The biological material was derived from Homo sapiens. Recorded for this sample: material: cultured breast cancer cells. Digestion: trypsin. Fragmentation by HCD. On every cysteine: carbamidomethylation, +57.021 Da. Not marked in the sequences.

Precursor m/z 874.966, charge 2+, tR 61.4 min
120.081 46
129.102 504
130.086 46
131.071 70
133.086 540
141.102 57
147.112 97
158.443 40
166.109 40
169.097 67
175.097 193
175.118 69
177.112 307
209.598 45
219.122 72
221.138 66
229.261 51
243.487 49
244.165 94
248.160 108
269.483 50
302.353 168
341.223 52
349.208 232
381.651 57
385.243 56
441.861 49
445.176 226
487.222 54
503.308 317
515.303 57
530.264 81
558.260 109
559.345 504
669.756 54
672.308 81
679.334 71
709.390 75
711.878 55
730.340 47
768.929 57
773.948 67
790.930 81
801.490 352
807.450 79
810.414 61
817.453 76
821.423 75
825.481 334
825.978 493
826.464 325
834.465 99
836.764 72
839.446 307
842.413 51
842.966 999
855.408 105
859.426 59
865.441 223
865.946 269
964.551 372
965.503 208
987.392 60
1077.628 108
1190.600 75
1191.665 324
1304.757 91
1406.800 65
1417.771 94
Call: APEM(ox)INLYGGKPITTK (very high)
Mods: oxidation on M4
Bond coverage: 11 of 15
Protein: BMP-2-inducible protein kinase (BMP2K, Q9NSY1)
Residues whose order the peaks leave open: E3-M4, G9-K11, P12-I13
Fragment assignments:
* 129.10 = y1-H2O+
* 130.09 = y1-NH3+
* 141.10 = a2+
* 147.11 = y1+
* 169.10 = b2+
* 248.16 = y2+
* 349.21 = y3+
* 445.18 = b4+
* 487.22 = PEM(ox)I internal
* 530.26 = a5+
* 558.26 = b5+
* 559.35 = y5+
* 672.31 = b6+
* 790.93 = y14++
* 801.49 = y8+
* 807.45 = y15-CH4SO++
* 839.45 = y15++
* 842.97 = p-CH4SO++
* 865.95 = p-H2O++
* 964.55 = y9+
* 1077.63 = y10+
* 1190.60 = b11+
* 1191.67 = y11+
* 1304.76 = y12+